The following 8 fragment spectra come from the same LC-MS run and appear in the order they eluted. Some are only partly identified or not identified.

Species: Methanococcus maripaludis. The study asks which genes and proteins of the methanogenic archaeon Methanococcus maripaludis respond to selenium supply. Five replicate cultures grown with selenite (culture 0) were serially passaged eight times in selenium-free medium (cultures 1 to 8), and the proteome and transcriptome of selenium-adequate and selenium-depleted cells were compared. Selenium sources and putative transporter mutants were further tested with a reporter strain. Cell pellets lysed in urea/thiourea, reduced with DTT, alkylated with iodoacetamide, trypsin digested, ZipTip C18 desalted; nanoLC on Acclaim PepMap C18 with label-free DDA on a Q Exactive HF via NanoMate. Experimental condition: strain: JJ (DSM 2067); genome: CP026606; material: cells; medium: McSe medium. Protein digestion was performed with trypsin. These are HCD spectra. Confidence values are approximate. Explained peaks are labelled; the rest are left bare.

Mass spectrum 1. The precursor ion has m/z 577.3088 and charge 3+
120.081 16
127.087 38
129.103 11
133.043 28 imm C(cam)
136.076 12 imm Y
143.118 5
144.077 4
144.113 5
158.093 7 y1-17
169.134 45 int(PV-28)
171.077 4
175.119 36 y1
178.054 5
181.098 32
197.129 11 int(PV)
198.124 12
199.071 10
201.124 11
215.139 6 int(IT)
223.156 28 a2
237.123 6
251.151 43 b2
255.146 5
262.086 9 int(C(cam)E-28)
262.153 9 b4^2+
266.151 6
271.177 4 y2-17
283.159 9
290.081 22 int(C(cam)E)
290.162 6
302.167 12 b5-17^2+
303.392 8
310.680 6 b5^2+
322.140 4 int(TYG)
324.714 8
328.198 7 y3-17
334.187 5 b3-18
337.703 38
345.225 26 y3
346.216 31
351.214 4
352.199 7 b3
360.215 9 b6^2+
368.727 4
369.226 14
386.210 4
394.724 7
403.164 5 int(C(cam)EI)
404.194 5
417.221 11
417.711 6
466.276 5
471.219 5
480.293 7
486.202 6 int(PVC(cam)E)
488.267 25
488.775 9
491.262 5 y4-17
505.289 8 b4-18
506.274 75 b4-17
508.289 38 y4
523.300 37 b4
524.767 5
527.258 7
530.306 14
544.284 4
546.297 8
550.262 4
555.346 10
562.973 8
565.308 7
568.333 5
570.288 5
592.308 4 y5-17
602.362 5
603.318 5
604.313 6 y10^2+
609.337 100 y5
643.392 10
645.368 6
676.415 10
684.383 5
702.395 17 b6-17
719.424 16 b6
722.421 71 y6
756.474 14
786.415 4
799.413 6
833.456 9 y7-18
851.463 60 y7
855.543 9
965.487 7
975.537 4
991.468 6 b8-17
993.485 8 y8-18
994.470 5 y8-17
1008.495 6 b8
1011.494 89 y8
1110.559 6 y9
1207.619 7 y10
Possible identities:
  HITK(carb)PVC(cam)EITYGIR	probable
PTMs: carbamylation on K4 and carbamidomethylation on C7
Molecular formula: C76H124N22O22S
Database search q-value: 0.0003
Precursor neutral mass: 1728.905 Da

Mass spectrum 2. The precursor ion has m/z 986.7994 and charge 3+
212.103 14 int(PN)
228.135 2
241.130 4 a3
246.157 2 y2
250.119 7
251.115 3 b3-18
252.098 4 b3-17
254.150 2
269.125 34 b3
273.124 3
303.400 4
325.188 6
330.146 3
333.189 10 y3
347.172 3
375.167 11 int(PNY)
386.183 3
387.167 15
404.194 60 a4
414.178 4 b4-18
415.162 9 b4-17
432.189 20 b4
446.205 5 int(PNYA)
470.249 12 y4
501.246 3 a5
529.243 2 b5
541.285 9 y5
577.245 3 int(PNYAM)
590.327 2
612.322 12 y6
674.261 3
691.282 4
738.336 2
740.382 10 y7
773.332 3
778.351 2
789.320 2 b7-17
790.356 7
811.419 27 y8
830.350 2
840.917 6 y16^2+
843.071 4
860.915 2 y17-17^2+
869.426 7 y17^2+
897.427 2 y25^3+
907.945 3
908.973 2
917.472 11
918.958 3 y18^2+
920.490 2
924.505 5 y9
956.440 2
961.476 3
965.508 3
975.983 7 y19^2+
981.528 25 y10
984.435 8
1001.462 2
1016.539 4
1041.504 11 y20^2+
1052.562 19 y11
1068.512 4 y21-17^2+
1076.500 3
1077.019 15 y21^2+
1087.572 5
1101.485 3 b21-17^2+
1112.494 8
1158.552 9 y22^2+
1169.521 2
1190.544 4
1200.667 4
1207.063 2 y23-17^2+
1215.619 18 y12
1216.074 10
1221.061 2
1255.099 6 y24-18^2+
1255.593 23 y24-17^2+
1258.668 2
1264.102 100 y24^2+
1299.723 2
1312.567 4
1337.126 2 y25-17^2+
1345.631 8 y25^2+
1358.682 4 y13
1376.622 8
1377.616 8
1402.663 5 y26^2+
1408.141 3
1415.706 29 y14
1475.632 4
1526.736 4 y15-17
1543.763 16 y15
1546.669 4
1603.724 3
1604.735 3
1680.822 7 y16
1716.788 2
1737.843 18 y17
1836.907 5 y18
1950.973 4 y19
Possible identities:
  GPNYPNYAMNVGHQGE(me)YAGIAQAAHSAR	probable
PTMs: methylation on E16
Molecular formula: C128H188N40O40S
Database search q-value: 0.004
Precursor neutral mass: 2957.376 Da

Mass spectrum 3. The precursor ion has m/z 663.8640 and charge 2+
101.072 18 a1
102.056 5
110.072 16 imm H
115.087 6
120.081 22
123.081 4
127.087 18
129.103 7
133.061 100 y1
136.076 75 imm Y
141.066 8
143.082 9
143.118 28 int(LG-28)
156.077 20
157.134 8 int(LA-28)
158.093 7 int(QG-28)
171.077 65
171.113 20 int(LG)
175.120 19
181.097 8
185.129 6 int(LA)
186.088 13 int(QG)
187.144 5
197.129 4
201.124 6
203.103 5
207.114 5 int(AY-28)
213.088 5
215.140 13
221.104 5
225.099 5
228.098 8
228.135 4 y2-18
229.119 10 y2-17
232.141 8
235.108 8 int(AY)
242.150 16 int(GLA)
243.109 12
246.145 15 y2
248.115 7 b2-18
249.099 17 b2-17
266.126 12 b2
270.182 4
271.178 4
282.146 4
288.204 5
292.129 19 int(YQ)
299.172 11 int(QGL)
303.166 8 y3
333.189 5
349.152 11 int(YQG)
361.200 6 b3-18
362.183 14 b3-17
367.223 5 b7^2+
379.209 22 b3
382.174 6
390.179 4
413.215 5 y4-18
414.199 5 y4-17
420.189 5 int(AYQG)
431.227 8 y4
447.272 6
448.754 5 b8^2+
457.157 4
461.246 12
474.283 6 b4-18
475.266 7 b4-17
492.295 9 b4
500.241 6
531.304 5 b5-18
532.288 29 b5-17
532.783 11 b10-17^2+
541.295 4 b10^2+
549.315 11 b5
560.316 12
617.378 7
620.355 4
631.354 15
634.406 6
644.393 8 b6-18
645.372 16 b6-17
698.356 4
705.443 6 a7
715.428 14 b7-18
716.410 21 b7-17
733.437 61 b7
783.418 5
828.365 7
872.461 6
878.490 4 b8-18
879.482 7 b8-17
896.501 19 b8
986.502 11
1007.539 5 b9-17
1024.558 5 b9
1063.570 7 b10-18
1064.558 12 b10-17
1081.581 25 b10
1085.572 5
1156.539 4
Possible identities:
  QHLLGLAYQGLN	confident
PTMs: none
Molecular formula: C60H95N17O17
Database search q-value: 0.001
Precursor neutral mass: 1325.713 Da
Cleavage: one end was not made by the enzyme

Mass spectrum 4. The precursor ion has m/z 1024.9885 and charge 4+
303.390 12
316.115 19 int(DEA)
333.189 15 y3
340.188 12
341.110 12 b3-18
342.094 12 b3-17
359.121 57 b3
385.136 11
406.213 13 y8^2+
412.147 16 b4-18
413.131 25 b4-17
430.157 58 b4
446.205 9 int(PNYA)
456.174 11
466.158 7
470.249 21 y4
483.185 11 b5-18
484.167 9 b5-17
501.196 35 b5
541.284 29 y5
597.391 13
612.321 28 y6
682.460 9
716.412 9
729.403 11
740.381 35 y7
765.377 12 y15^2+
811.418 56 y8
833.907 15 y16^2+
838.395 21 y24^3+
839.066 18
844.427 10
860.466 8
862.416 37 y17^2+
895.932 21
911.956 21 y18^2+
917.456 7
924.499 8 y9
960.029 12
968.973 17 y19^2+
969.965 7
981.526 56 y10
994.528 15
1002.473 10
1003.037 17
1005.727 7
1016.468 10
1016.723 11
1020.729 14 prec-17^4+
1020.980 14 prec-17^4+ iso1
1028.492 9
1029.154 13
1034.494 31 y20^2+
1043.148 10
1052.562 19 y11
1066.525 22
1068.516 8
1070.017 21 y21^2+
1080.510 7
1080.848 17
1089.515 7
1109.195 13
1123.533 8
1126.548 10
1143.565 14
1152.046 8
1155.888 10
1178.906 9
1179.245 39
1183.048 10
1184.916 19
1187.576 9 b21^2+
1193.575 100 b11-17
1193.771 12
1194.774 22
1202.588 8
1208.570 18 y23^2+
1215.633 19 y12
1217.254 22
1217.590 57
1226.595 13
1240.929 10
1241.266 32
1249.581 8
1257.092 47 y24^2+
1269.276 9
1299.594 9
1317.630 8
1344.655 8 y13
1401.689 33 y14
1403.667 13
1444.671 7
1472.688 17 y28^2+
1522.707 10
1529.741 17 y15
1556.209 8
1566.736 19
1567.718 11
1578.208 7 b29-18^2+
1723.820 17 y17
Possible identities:
  NDEAAP(ox)LE(me)LR(me)GPNYPNYAMNVGHQGEYAGIAQAAHSAR	likely
  NDEAAPLE(me)LR(me)GP(ox)NYPNYAMNVGHQGEYAGIAQAAHSAR	unlikely
Localization is not certain.
Precursor neutral mass: 4095.925 Da

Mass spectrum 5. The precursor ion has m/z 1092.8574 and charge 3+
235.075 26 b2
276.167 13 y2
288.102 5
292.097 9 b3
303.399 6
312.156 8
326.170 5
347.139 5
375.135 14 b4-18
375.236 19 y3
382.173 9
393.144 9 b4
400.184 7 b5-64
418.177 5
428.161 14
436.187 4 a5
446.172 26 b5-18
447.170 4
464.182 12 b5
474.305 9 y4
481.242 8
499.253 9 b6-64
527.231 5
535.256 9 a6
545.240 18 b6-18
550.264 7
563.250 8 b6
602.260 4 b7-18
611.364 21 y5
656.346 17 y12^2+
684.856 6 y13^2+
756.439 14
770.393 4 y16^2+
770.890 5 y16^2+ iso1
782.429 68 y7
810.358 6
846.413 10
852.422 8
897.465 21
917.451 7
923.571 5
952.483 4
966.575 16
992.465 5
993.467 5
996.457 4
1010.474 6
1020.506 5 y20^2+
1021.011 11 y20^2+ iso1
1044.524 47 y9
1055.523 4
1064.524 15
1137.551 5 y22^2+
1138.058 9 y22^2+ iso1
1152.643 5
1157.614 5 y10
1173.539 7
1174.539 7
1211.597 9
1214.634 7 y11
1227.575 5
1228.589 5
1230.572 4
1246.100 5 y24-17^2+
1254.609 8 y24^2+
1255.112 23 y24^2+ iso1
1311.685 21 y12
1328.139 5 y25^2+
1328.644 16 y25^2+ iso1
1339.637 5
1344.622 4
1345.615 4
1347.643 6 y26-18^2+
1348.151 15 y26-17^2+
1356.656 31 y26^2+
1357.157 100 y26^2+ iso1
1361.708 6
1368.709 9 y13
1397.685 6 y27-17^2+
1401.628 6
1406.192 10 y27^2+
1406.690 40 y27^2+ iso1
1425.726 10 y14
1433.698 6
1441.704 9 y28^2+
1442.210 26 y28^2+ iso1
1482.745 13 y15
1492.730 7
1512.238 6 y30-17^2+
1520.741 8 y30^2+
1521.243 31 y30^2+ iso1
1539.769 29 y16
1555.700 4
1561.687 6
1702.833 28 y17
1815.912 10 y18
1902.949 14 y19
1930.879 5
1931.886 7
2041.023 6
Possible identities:
  SM(ox)GTAVGFSFFSHSIYGGGGPGIFN(deam)GNHVVTR with an M+2 precursor	probable
PTMs: oxidation on M2 and deamidation on N25
Molecular formula: C147H212N40O44S
Precursor neutral mass: 3275.550 Da (M+2 peak)

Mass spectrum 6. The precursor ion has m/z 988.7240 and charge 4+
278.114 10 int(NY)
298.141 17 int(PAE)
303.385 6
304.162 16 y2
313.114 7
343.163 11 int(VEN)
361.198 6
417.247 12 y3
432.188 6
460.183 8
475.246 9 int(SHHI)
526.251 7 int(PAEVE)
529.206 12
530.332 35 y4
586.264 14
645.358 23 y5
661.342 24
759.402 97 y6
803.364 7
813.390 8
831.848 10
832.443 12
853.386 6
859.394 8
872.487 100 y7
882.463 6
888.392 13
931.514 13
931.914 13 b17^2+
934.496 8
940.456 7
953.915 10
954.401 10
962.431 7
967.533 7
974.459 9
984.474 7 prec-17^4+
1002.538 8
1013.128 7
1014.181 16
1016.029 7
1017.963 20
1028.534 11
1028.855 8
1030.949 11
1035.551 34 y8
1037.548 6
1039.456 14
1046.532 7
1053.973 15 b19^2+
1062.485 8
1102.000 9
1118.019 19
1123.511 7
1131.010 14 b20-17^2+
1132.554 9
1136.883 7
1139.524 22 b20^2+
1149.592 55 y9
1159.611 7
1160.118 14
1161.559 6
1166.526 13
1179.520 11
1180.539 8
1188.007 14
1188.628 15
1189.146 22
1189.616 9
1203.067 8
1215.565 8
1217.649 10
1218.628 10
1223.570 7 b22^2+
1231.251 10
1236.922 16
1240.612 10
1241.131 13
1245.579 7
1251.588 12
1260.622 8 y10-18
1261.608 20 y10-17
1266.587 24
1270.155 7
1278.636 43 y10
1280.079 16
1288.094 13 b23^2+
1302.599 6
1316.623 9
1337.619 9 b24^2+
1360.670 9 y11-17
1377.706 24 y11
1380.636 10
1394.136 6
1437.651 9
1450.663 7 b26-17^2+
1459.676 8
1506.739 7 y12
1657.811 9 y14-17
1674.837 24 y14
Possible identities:
  SIGDESVC(cam)EDRPGVSHHIMK(carb)PAEVENYLNDLLER	possible
Precursor neutral mass: 3950.867 Da

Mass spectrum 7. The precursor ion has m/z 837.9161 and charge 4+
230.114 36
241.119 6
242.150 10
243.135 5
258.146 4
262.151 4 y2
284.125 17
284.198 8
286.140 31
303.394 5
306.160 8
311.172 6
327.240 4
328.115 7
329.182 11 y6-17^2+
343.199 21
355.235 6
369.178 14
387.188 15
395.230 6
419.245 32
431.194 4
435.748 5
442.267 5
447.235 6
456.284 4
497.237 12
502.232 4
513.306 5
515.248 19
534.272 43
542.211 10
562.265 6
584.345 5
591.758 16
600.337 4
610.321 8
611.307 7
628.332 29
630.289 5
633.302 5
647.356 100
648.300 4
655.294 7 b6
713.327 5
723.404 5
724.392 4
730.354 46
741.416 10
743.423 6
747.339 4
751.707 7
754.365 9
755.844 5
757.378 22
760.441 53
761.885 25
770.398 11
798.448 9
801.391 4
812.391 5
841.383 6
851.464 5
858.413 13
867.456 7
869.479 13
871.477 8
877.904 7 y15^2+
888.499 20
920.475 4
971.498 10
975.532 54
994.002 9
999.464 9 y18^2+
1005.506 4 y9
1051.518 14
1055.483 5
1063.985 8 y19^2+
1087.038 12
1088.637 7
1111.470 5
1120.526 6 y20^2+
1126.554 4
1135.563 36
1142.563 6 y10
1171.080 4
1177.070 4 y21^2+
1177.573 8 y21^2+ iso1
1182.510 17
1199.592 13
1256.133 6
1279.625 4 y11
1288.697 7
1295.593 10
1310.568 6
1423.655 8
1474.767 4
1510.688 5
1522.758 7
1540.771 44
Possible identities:
  EVPDDVDIILLEGSVC(cam)LSDHHAMEVALESR	possible
Precursor neutral mass: 3347.635 Da

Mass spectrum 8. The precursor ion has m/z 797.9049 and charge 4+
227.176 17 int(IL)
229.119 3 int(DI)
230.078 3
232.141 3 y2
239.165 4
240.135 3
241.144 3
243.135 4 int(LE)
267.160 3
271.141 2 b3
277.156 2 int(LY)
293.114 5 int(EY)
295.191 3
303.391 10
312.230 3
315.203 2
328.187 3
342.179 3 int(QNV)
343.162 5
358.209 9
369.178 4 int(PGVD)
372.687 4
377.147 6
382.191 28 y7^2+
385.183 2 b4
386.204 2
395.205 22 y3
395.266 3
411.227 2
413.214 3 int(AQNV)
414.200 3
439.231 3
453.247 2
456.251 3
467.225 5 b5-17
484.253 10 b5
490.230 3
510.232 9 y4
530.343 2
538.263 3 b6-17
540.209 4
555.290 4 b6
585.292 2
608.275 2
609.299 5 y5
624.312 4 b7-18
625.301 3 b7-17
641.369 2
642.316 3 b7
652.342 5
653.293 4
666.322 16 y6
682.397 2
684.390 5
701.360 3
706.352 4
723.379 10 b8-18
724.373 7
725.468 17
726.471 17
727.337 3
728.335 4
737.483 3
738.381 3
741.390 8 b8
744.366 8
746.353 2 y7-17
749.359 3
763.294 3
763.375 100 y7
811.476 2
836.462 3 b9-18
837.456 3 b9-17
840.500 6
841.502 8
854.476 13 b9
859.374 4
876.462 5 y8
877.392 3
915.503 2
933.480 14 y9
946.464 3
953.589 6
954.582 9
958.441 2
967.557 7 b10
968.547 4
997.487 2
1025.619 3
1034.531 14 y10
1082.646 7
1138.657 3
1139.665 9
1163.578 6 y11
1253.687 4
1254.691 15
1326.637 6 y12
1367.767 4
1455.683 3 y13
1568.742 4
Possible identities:
  AAQNVASVILYFN(deam)DILEYETGLPGVDYGR	possible
  AAQNVASVILYFNDILEYETGLPGVDYGR with an M+1 precursor	possible
The 1 Da shift has two readings: isotope or deamidation.
Precursor neutral mass: 3187.590 Da